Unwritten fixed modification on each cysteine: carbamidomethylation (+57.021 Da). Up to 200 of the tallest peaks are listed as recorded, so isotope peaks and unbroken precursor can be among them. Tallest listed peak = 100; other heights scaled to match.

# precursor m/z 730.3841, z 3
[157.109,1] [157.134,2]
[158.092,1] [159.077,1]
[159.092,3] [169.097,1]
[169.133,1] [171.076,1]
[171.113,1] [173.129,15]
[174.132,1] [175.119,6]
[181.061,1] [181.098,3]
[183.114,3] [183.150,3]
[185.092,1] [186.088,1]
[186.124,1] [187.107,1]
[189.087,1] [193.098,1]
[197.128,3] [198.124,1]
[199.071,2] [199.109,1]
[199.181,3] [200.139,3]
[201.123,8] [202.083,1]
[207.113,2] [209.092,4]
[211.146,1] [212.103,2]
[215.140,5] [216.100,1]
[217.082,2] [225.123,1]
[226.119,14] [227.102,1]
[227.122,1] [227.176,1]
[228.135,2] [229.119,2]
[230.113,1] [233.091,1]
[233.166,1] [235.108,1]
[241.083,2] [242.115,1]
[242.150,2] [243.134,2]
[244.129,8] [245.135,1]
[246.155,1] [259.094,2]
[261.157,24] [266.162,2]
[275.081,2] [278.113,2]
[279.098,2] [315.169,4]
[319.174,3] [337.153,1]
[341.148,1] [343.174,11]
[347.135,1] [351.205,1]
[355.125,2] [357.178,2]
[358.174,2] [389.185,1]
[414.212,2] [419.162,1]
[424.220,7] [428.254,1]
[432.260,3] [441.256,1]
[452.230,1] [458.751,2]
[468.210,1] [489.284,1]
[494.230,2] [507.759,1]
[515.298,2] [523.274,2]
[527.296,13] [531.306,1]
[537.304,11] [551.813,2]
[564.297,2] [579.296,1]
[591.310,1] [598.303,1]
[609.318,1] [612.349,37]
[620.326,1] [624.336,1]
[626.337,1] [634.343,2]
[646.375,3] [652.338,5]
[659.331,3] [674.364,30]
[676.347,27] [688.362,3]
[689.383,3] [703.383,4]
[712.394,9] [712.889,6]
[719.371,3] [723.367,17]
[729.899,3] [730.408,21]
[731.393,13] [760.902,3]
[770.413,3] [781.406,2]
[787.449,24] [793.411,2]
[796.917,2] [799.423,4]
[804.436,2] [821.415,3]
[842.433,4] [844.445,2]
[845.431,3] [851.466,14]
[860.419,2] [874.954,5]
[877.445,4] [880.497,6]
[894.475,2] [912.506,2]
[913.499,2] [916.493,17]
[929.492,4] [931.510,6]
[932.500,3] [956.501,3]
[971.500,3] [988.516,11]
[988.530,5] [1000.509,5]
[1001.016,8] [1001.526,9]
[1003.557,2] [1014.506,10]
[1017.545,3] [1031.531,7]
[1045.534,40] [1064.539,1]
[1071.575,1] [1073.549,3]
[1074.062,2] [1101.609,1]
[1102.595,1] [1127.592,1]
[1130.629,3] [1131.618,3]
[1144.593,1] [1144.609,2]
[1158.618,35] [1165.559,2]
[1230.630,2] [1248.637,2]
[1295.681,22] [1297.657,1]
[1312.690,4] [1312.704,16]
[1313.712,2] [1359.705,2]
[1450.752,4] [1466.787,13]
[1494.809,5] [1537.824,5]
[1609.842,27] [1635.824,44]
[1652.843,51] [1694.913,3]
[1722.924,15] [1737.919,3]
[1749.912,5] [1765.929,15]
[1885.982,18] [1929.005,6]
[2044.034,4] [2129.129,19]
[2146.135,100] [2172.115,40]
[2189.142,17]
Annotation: 261.157 -> y2, 424.220 -> y3, 537.304 -> y4, 652.338 -> y5, 723.367 -> y6, 894.475 -> y7, 1031.531 -> y8, 1144.609 -> y9, 343.174 -> b3, 414.212 -> b4, 527.296 -> b5, 674.364 -> b6, 787.449 -> b7, 916.493 -> b8, 458.751 -> b8++, 1045.534 -> b9, 523.274 -> b9++, 1158.618 -> b10, 1295.681 -> b11, 1466.787 -> b12, 1537.824 -> b13, 1652.843 -> b14, 1765.929 -> b15, 1929.005 -> b16, 244.129 -> y2-NH3, 877.445 -> y7-NH3, 1014.506 -> y8-NH3, 507.759 -> y8-NH3++, 1127.592 -> y9-NH3, 564.297 -> y9-NH3++, 760.902 -> b13-NH3++, 1635.824 -> b14-NH3, 874.954 -> b15-NH3++, 1017.545 -> a9, 1130.629 -> a10, 2189.142 -> precursor, 201.123 -> internal-DL-CO, 215.140 -> internal-IE-CO, 225.123 -> internal-IE-H2O, 229.119 -> internal-DL, 241.083 -> internal-EE-H2O, 243.134 -> internal-IE, 259.094 -> internal-EE, 278.113 -> internal-YN, 358.174 -> internal-K[Carbamyl]AD, 245.135 -> y2-NH3 13C
Potential peptides:
* RADAIFIEELHK[Carbamyl]ADLYNK	90%
Error: +1.3 ppm
Matched intensity: 42%
Bonds covered: 14 of 17
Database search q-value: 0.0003

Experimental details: Species of origin: Enterobacter cloacae. The study tests whether the membrane-permeabilizing enhancer NV716 lets oxadiazolone (OX) and cyclipostin/cyclophostin (CyC) inhibitors act on Enterobacter cloacae. It identifies their protein targets by click-chemistry activity-based protein profiling. Cultures were treated with alkyne probes iBPyneOX or CyC32yne plus NV716, or DMSO plus NV716 as the control. Biotin-clicked proteins were enriched on streptavidin and compared by label-free quantification. The sample: strain: ATCC 23355; material: cell lysate; extract: streptavidin enrichment of click-labelled proteins. For digestion, trypsin was used. The spectra were recorded on Q Exactive Plus. Charge deconvolution was applied to those fragments whose charge was readable.